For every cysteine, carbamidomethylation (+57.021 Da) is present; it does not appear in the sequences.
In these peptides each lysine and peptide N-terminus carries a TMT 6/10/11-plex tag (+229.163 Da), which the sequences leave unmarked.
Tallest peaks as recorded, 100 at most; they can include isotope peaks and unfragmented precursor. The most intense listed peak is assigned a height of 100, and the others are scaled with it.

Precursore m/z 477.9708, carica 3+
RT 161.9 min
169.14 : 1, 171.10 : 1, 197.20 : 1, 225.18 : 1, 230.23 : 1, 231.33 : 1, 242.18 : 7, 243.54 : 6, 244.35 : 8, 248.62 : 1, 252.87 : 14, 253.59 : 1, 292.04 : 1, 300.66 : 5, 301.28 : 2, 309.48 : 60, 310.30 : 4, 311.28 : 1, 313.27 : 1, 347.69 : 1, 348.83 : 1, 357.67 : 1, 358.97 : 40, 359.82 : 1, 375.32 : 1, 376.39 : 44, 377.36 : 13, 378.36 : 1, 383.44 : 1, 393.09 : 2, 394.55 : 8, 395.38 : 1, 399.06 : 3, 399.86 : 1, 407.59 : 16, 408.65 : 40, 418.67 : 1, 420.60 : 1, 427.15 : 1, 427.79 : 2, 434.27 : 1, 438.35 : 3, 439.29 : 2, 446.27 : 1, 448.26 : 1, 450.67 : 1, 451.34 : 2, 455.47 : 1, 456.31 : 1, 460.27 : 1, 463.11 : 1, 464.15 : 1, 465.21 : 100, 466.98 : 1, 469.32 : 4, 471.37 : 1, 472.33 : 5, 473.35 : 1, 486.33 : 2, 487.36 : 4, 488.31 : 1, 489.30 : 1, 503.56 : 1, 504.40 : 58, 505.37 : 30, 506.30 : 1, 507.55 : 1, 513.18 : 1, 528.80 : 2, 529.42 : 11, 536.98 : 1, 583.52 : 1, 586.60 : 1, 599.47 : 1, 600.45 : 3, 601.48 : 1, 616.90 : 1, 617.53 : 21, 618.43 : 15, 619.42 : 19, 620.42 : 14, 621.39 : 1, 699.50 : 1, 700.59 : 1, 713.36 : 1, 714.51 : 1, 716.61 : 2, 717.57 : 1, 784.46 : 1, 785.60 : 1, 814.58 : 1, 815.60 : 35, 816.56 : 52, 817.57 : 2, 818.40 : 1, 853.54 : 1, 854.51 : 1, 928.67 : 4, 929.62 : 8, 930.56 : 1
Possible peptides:
  ELFPVLQK: 0.99
Modified residues: only the fixed ones | Molecular formula: C63[13C]8H116N12[15N]2O16 | Mass error: +0.2 ppm | Bond coverage: 4 of 7 | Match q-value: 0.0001 | Observed mass: 1430.891 Da
Fragment annotation: 252.87 is y2^2+; 309.48 is y3^2+; 358.97 is y4^2+ or b4^2+; 376.39 is y1; 377.36 is y1 isotope; 407.59 is y5^2+; 408.65 is b5^2+; 465.21 is b6^2+; 487.36 is y2-NH3; 488.31 is y2-NH3 isotope; 504.40 is y2; 600.45 is y3-NH3; 601.48 is y3-NH3 isotope; 617.53 is y3; 619.42 is b3; 815.60 is b5; 928.67 is b6

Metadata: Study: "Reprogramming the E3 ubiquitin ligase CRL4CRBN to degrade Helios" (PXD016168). Organism(s): Homo sapiens. Proteins were cut into peptides with trypsin. Acquired on Orbitrap Fusion Lumos with CID. Expect fragment mass errors of up to 0.5 m/z.